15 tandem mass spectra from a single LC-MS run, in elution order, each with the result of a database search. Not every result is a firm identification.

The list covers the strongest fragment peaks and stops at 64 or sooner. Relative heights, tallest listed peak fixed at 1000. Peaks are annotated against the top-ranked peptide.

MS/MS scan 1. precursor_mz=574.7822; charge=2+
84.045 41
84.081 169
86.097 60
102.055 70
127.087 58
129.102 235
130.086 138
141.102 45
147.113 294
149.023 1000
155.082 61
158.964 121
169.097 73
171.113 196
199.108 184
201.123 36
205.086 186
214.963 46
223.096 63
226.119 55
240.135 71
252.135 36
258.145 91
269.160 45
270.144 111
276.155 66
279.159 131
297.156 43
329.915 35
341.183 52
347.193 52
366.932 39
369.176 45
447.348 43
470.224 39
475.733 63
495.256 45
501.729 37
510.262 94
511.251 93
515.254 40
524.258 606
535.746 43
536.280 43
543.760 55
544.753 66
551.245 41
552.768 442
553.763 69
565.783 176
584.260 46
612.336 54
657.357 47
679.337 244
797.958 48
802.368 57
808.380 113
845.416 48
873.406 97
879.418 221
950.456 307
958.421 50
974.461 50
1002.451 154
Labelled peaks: no ion series assigned
Best hit: unidentified
Precursor neutral mass: 1147.550 Da

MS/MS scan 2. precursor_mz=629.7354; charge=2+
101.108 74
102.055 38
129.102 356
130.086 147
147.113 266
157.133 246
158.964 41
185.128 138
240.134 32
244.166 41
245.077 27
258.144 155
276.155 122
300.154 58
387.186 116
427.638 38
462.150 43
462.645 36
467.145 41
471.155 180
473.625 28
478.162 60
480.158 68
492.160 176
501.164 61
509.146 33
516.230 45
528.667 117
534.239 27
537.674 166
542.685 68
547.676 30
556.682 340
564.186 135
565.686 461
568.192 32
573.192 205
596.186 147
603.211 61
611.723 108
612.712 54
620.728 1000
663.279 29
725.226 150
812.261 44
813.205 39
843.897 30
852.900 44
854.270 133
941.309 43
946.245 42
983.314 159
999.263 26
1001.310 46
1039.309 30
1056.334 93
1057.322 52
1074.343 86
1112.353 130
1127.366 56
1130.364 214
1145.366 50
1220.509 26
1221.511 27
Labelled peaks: 101.108 imm. K; 102.055 imm. E; 129.102 y1-H2O; 130.086 y1-NH3; 147.113 y1; 157.133 a2; 185.128 b2; 245.077 internal DE; 258.144 y2-H2O; 276.155 y2; 300.154 b3; 387.186 y3-H2O; 471.155 y7-H2O++; 480.158 y7++; 516.230 y4-H2O; 528.667 y8-H2O++; 534.239 y4; 537.674 y8++; 564.186 y9-H2O++; 568.192 a5; 573.192 y9++; 596.186 b5; 620.728 prec-H2O++; 663.279 y5; 725.226 b6; 812.261 y6-H2O; 854.270 b7; 941.309 y7-H2O; 983.314 b8; 1056.334 y8-H2O; 1057.322 y8-NH3; 1074.343 y8; 1112.353 b9; 1127.366 y9-H2O; 1145.366 y9
Best hit: LADEEEEEEK plus a calcium ion in place of two protons (+37.947 Da), site not determined (prob. 0.90)
Precursor neutral mass: 1257.456 Da

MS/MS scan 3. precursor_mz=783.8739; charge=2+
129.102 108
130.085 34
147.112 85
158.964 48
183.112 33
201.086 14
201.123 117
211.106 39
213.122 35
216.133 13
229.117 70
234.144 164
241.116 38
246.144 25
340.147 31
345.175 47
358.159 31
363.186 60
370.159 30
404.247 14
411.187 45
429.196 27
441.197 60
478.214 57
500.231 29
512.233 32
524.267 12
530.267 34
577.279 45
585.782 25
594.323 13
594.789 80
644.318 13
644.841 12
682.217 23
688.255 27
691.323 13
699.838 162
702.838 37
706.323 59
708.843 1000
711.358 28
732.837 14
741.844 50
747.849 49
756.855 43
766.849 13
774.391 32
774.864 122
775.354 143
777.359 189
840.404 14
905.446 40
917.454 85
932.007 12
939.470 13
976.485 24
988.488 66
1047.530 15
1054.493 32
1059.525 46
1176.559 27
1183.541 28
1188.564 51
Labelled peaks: 129.102 y1-H2O; 130.085 y1-NH3; 147.112 y1; 201.123 a2; 211.106 b2-H2O; 216.133 y2-H2O; 229.117 b2; 234.144 y2; 340.147 b3-H2O; 345.175 y3-H2O; 358.159 b3; 363.186 y3; 411.187 b4-H2O; 429.196 b4; 478.214 y4; 500.231 b5; 577.279 y5; 706.323 y6; 774.864 prec-H2O++; 775.354 prec-NH3++; 777.359 y7
Best hit: EVEAAK[+162.0528]AEVDESK (prob. 0.90)
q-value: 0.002
Precursor neutral mass: 1565.733 Da

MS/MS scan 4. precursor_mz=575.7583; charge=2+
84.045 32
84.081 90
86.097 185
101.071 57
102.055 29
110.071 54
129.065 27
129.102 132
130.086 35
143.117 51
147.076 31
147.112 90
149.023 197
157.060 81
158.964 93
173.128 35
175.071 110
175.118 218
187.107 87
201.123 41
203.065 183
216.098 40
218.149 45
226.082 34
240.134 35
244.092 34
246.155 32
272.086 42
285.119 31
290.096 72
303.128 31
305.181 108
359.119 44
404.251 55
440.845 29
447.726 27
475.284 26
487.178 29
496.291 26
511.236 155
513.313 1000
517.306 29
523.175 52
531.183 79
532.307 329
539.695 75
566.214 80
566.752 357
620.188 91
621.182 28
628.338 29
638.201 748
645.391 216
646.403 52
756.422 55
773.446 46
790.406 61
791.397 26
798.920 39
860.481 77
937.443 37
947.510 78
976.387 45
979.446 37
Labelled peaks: 84.045 imm. E-H2O; 86.097 imm. L/I; 101.071 internal AG-CO; 102.055 a1; 129.065 internal AG; 175.118 y1; 216.098 a2; 226.082 b2-H2O; 244.092 b2; 246.155 y2; 496.291 y5-NH3; 511.236 y10++; 513.313 y5; 523.175 b5; 566.752 prec-H2O++; 620.188 b6-H2O; 628.338 y6; 638.201 b6; 976.387 b10
Best hit: ENAGEDPGLAR with a sodium ion in place of a proton (+21.982 Da) (unlocalised) (prob. 0.90)
Protein's organism: Homo sapiens
Precursor neutral mass: 1149.502 Da

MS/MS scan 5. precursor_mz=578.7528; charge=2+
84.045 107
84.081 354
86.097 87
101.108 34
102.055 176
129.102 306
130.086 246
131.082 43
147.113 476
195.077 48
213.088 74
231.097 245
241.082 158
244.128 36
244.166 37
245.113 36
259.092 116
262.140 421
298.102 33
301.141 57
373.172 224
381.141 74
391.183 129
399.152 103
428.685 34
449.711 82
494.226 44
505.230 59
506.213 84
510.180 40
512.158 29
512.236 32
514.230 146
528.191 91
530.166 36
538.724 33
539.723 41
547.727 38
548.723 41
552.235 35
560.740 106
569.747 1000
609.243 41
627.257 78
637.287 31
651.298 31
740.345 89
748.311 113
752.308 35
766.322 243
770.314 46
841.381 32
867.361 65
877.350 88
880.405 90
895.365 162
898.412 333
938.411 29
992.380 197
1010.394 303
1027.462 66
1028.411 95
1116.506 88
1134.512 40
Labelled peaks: no ion series assigned
Best hit: none found
Precursor neutral mass: 1155.491 Da

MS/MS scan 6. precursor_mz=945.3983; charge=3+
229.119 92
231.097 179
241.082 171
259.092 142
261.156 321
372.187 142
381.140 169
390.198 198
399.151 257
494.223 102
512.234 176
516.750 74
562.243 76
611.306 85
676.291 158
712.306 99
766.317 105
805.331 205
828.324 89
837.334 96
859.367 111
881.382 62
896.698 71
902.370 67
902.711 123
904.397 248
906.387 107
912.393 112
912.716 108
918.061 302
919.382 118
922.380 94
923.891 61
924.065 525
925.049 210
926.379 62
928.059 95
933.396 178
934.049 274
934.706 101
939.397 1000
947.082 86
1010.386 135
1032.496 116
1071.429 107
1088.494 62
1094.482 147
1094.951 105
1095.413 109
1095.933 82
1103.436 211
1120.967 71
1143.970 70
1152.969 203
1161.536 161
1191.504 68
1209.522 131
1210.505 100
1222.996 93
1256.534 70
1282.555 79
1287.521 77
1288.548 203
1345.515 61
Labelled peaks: 229.119 internal VE; 231.097 a2; 241.082 b2-H2O; 259.092 b2; 261.156 y2; 372.187 y3-H2O; 390.198 y3; 399.151 b4-H2O; 512.234 b5-H2O; 516.750 y9++; 562.243 y5; 611.306 b6-H2O; 676.291 y6; 712.306 y12++; 766.317 b7; 805.331 y7; 828.324 b15-H2O++; 837.334 b15++; 859.367 y23+++; 904.397 y8; 924.065 prec-CH4SO+++; 939.397 prec-H2O+++; 1010.386 b9; 1032.496 y9; 1071.429 b19-NH3++; 1103.436 y19++; 1120.967 y20-CH4SO++; 1143.970 y20-H2O++; 1152.969 y20++; 1161.536 y10; 1209.522 y21++; 1222.996 b22++; 1287.521 b23++; 1288.548 y23++
Best hit: EEGTLVDEDKGTDM[+15.9949]DEKVENGDENK + a sodium ion in place of a proton (+21.982 Da) (site open) (prob. 0.90)
Precursor neutral mass: 2833.173 Da

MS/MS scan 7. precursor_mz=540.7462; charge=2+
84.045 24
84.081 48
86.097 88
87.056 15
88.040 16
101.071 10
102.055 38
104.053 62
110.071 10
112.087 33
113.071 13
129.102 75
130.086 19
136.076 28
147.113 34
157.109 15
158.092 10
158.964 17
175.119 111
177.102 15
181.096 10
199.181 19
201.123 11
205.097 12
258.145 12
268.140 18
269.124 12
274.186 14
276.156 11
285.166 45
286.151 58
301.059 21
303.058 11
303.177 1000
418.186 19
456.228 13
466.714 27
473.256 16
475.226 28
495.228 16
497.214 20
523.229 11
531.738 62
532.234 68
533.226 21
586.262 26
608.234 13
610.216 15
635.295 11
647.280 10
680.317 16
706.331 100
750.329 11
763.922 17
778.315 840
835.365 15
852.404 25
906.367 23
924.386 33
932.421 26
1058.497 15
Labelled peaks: no ion series assigned
Best hit: unknown
Precursor neutral mass: 1079.478 Da

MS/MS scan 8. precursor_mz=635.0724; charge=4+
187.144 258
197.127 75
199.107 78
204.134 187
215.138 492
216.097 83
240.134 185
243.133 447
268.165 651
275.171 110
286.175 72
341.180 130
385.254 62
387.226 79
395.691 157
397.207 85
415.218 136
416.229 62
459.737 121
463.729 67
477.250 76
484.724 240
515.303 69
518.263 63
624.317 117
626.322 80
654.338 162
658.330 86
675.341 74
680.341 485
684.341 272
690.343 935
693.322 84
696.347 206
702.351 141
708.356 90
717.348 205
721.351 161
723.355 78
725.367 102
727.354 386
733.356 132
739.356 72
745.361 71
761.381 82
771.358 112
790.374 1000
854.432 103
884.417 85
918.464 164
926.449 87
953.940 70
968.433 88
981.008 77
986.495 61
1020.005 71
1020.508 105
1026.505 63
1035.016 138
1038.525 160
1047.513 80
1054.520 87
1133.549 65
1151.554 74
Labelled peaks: no ion series assigned
Best hit: none found
Precursor neutral mass: 2536.260 Da

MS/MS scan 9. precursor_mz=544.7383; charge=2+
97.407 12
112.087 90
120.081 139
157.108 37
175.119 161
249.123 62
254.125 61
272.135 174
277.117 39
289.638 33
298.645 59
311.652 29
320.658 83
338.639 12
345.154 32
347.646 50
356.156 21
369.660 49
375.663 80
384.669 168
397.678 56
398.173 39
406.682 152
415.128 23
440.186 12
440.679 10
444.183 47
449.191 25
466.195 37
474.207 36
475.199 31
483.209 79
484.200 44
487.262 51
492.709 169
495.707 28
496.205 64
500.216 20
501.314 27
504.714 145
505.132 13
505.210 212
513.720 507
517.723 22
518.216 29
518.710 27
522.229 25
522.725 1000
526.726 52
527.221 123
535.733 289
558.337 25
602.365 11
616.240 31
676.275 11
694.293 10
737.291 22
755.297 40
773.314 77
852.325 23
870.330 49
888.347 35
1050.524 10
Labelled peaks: 112.087 imm. R-NH3; 120.081 imm. F; 157.108 y1-H2O; 175.119 y1; 249.123 a2; 272.135 y2-NH3; 277.117 b2; 369.660 y6-NH3++; 397.678 y7-H2O++; 398.173 y7-NH3++; 406.682 y7++; 501.314 y4; 535.733 prec-H2O++; 602.365 y5
Best hit: FEGDTLVNR with a calcium ion in place of two protons (+37.947 Da); the site is not settled (prob. 0.90)
Protein's organism: Aequorea victoria
Precursor neutral mass: 1087.462 Da

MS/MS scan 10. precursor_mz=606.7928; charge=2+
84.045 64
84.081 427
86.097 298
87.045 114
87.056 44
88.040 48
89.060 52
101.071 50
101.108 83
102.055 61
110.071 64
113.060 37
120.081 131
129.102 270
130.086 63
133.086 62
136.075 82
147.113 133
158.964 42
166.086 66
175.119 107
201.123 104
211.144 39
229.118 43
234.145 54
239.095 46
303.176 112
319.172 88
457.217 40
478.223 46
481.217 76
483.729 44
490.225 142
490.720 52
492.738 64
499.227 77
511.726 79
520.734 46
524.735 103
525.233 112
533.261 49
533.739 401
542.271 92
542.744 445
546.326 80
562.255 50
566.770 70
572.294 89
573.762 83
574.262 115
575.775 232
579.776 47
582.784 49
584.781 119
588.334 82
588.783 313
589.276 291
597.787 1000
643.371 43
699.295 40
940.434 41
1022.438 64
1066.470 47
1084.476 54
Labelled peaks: 84.045 imm. E-H2O; 84.081 imm. K-NH3; 86.097 imm. L/I; 101.071 imm. Q; 101.108 imm. K; 102.055 a1; 129.102 y1-H2O; 130.086 y1-NH3; 147.113 y1; 201.123 a2; 229.118 b2; 234.145 y2; 457.217 y8++; 483.729 y9-H2O++; 492.738 y9++; 533.261 y10-H2O++; 542.271 y10++; 546.326 y5; 597.787 prec-H2O++; 699.295 y6; 1066.470 b10
Best hit: EVATLDALQSK + a calcium ion in place of two protons (+37.947 Da) (site open) (prob. 0.75)
Precursor neutral mass: 1211.571 Da

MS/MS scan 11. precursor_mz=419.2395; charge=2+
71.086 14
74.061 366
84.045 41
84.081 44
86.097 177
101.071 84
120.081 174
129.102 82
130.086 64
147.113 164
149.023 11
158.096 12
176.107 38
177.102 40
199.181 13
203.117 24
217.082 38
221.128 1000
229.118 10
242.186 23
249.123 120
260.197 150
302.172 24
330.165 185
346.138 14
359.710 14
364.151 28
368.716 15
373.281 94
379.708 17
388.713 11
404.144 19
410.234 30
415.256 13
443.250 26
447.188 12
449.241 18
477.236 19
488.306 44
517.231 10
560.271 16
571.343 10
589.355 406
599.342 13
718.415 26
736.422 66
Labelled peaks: 74.061 a1; 84.081 imm. K-NH3; 86.097 imm. L/I; 120.081 imm. F; 129.102 y1-H2O; 130.086 y1-NH3; 147.113 y1; 217.082 internal TD; 221.128 a2; 229.118 internal DI; 242.186 y2-H2O; 249.123 b2; 260.197 y2; 330.165 internal TDI; 346.138 internal FTD-H2O; 359.710 y6-H2O++; 364.151 internal FTD; 368.716 y6++; 373.281 y3; 410.234 prec-H2O++; 443.250 internal TDIL; 447.188 b4-H2O; 477.236 internal FTDI; 488.306 y4; 560.271 b5-H2O; 571.343 y5-H2O; 589.355 y5; 718.415 y6-H2O; 736.422 y6
Best hit: TFTDILK (prob. 0.99)
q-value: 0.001
Precursor neutral mass: 836.464 Da
Specificity: one end was not made by the enzyme

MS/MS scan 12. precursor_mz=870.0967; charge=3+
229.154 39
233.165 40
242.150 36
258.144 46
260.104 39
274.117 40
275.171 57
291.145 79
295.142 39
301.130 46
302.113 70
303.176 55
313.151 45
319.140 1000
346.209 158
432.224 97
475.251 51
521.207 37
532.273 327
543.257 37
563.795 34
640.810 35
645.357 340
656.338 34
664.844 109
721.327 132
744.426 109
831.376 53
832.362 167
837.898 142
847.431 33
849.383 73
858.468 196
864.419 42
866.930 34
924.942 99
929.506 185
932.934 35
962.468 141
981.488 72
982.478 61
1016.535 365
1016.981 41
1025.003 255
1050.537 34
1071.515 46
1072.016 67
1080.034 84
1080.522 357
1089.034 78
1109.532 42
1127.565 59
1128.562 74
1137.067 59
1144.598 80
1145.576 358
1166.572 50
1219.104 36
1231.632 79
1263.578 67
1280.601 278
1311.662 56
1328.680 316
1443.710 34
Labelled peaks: no ion series assigned
Best hit: unidentified
Precursor neutral mass: 2607.268 Da

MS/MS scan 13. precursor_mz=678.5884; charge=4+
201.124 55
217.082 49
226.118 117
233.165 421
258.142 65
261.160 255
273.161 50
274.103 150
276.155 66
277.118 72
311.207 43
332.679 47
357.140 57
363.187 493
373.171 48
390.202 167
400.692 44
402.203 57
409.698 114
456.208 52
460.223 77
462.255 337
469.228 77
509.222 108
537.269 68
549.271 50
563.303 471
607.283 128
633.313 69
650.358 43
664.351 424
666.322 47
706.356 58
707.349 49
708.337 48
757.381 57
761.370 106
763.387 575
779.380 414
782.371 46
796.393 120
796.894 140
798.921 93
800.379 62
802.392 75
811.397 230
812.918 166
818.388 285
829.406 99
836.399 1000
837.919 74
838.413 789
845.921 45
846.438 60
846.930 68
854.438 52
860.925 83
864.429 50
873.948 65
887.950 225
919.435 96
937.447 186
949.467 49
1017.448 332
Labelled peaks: 201.124 internal VT; 217.082 internal DT; 233.165 a2; 258.142 y2-H2O; 261.160 b2; 274.103 internal TGD; 276.155 y2; 277.118 internal FE; 332.679 y6++; 363.187 y3; 373.171 internal VTGD; 390.202 b3; 409.698 y8-H2O++; 460.223 y9-H2O++; 462.255 y4; 469.228 y9++; 537.269 b4; 563.303 y5; 607.283 internal PHVTGD; 650.358 b5; 664.351 y6; 761.370 y7-H2O; 779.380 y7; 818.388 y8-H2O; 829.406 b13-H2O++; 836.399 y8; 838.413 b13++; 887.950 b14++; 919.435 y9-H2O; 937.447 y9
Best hit: LFEFLEK[+162.0528]PHVTGDVTGDTTVSEK (prob. 0.45)
Precursor neutral mass: 2710.324 Da

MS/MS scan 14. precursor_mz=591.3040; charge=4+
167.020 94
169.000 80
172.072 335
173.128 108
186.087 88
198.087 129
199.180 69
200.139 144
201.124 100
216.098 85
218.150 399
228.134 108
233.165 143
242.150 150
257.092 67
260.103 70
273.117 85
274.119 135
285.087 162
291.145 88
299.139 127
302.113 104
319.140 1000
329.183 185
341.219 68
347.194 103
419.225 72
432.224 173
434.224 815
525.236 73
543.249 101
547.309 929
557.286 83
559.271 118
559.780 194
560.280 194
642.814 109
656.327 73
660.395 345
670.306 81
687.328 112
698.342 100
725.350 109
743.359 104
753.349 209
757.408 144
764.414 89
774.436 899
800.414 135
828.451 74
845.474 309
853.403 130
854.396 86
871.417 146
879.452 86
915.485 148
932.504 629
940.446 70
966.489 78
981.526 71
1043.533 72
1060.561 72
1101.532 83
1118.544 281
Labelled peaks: no ion series assigned
Best hit: unassigned
Precursor neutral mass: 2361.187 Da

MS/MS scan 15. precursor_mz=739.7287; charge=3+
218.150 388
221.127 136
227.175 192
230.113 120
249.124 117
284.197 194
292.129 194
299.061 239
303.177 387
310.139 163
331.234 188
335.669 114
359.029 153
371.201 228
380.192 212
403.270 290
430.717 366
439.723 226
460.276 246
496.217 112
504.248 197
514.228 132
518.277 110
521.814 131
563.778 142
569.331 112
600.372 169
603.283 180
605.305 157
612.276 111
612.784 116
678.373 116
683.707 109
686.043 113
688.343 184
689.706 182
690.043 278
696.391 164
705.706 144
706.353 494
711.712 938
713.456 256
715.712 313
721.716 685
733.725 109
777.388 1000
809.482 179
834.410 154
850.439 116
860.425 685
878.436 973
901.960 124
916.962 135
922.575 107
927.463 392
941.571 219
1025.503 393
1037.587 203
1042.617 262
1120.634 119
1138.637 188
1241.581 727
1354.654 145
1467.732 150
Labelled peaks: 218.150 y2; 221.127 internal TF-CO; 227.175 internal IL; 249.124 internal TF; 331.234 y3; 371.201 b3; 380.192 b7-H2O++; 430.717 b8-H2O++; 439.723 b8++; 460.276 y4; 504.248 b9-H2O++; 518.277 b4; 563.778 b10++; 605.305 b5; 612.784 b11-NH3++; 688.343 b6-H2O; 706.353 b6; 733.725 prec-H2O+++; 777.388 b7; 850.439 a8; 860.425 b8-H2O; 878.436 b8; 1025.503 b9; 1241.581 b11; 1354.654 b12; 1467.732 b13
Best hit: RVDFSTATFTDILK[+162.0528]ELAK (prob. 0.90)
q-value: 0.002
Precursor neutral mass: 2216.164 Da

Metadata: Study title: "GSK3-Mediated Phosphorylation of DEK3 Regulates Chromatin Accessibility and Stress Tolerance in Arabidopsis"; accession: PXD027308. The sample under study is from Arabidopsis thaliana. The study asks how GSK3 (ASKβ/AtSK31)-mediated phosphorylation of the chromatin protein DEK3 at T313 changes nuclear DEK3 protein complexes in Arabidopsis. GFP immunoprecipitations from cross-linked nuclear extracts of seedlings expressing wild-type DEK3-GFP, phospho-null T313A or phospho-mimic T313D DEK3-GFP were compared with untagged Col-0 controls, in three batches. enzyme=trypsin. Instrument = Q Exactive; fragmentation = HCD.